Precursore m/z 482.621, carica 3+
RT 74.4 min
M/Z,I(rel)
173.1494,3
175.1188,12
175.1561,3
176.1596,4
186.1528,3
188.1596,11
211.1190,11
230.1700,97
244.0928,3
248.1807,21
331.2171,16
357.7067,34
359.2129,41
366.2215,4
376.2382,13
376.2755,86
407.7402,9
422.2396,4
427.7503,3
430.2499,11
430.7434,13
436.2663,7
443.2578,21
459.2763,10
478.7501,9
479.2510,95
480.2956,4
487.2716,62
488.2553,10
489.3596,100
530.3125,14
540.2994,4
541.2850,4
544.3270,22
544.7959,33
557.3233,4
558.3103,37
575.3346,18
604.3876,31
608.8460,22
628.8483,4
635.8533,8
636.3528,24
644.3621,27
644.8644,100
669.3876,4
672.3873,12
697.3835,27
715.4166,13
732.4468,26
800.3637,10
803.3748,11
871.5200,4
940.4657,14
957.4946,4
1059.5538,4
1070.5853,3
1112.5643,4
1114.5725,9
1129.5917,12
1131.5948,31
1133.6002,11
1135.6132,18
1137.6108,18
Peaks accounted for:
230.1700  cleaved tag
244.0928  int(QD)
331.2171  a1
357.7067  b4²⁺
359.2129  b1
376.2755  y1
436.2663  y5-NH3²⁺
459.2763  a2
479.2510  b6²⁺
480.2956  y6²⁺
487.2716  b2
489.3596  y2
530.3125  a3
540.2994  b3-H2O
541.2850  b3-NH3
544.3270  y7²⁺
558.3103  b3
604.3876  y3
697.3835  b4-NH3
715.4166  y4-NH3
732.4468  y4
871.5200  y5-NH3
940.4657  b6-NH3
957.4946  b6
1070.5853  b7
Best hit: [TMT6plex]-EQARQDLK[TMT6plex]
Confidence: secure, 99%
Close rivals: n/a
Elemental formula: C56[13C]8H110N16[15N]2O19; Share of listed intensity explained: 58%; Source protein: Kinesin-1 heavy chain (KIF5B, P33176); Protein positions: 776-783; Stretches of unproven order: none

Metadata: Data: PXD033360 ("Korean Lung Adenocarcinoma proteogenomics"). The sample derives from Homo sapiens. The sample: material: lung tissue; clinical group: never-smoker lung adenocarcinoma without EGFR or ALK alteration; extract: tryptic peptides, high-pH reversed-phase fraction, global proteome; fraction: 4. The protease used was trypsin. The fragmentation method was HCD, and the measurements were made on Q Exactive.